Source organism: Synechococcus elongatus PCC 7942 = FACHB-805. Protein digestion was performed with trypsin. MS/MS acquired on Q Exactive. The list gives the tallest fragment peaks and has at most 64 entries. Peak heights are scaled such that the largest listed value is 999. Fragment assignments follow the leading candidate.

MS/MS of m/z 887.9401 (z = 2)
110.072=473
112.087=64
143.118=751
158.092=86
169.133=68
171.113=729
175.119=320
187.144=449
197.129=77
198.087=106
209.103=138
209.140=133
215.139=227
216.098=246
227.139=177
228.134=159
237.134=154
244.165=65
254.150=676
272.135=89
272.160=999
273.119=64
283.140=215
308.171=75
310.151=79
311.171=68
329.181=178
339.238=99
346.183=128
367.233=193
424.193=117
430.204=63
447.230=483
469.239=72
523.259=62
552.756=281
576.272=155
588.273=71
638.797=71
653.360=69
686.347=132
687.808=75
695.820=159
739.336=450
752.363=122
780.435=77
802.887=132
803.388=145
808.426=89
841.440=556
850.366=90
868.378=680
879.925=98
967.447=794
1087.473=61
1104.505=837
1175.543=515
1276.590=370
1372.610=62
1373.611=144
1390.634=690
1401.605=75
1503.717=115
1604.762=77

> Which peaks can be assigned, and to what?
immonium H 110.072, immonium R-NH3 112.087, a2 143.118, y1-NH3 158.092, b2 171.113, y1 175.119, IT-CO internal 187.144, IT-H2O internal 197.129, NT-H2O internal 198.087, AH internal 209.103, HV-CO internal 209.140, IT internal 215.139, NT internal 216.098, IN internal 228.134, HV internal 237.134, a3 244.165, b3-H2O 254.150, y2-NH3 272.135, b3 272.160, TGN internal 273.119, AHV internal 308.171, TAH internal 310.151, TIN-H2O internal 311.171, TIN internal 329.181, y3 346.183, b4-H2O 367.233, NTAH internal 424.193, y4-NH3 430.204, y4 447.230, y9^2 552.756, y5 576.272, y10^2 588.273, y11^2 638.797, b7-H2O 653.360, y12^2 695.820, y6 739.336, y13^2 752.363, a8 780.435, y14^2 802.887, y14^2 iso1 803.388, b8 808.426, y7-H2O 850.366, y7 868.378, y8 967.447, y9-NH3 1087.473, y9 1104.505, y10 1175.543, y11 1276.590, y12-H2O 1372.610, y12-NH3 1373.611, y12 1390.634, y13 1503.717, y14 1604.762

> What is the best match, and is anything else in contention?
{"GITINTAHVEYETGNR": "99%"}

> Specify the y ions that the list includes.
y1, y3, y4, y5, y6, y7, y8, y9, y10, y11, y12, y13 and y14.

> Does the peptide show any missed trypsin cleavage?
The peptide contains none.